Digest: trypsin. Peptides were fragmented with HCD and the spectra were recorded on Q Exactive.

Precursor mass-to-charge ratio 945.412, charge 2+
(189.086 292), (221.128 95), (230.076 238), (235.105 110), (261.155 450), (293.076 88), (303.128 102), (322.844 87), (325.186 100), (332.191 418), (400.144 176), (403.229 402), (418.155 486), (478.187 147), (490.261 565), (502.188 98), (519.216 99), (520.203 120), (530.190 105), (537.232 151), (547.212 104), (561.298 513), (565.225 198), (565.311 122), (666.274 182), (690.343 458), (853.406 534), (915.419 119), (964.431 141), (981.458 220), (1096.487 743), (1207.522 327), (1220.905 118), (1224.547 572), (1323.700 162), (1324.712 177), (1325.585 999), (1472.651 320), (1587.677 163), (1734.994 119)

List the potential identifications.
STNDFTQDQYEASAANK, 99%

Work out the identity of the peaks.
261.155 y2; 332.191 y3; 403.229 y4; 490.261 y5; 561.298 y6; 690.343 y7; 853.406 y8; 981.458 y9; 1096.487 y10; 1224.547 y11; 1325.585 y12; 1472.651 y13; 1587.677 y14; 189.086 b2; 303.128 b3; 418.155 b4; 565.225 b5; 666.274 b6; 964.431 y9-17; 1207.522 y11-17; 400.144 b4-18; 547.212 b5-18; 537.232 a5; 230.076 ND internal